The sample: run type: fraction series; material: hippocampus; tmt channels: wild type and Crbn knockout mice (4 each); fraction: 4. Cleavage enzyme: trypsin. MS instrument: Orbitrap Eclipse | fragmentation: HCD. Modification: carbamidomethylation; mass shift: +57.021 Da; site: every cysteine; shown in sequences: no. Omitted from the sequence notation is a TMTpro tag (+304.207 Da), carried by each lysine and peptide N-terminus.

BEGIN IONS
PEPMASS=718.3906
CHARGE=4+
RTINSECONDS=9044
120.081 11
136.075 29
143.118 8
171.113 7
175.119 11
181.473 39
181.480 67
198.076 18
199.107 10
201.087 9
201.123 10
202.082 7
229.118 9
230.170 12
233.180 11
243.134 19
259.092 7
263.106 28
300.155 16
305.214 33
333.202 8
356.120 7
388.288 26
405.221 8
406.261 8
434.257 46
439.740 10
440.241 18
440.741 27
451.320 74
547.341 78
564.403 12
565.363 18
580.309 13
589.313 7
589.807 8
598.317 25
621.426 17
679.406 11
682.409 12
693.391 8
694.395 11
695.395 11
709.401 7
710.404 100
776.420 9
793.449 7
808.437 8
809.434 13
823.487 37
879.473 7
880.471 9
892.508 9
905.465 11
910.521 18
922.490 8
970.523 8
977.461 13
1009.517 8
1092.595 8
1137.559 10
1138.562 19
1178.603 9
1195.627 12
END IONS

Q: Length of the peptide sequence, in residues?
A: It has 20 residues.

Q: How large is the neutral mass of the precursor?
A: 2869.533 Da = 4 × (m/z − 1.00728).

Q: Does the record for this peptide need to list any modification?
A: No, none.

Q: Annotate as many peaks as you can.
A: 451.320 [y1]; 565.363 [y2]; 679.406 [y3]; 793.449 [y4]; 922.490 [y5]; 1092.595 [y7]; 434.257 [b1]; 547.341 [b2]; 710.404 [b3]; 823.487 [b4]; 910.521 [b5]; 1195.627 [b8]; 776.420 [y4-17]; 905.465 [y5-17]; 892.508 [b5-18]; 1178.603 [b8-17]; 406.261 [a1]; 682.409 [a3]; 143.118 [internal-GI-28]; 171.113 [internal-GI]; 201.123 [internal-LS]; 202.082 [internal-SN]; 229.118 [internal-EV]; 243.134 [internal-IE]; 300.155 [internal-GIE]; 136.075 [Y immonium]; 305.214 [cleaved tag]

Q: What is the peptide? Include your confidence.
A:
* ELYLSNNGIEVIEGLENNNK	99%

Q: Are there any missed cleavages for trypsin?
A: Zero.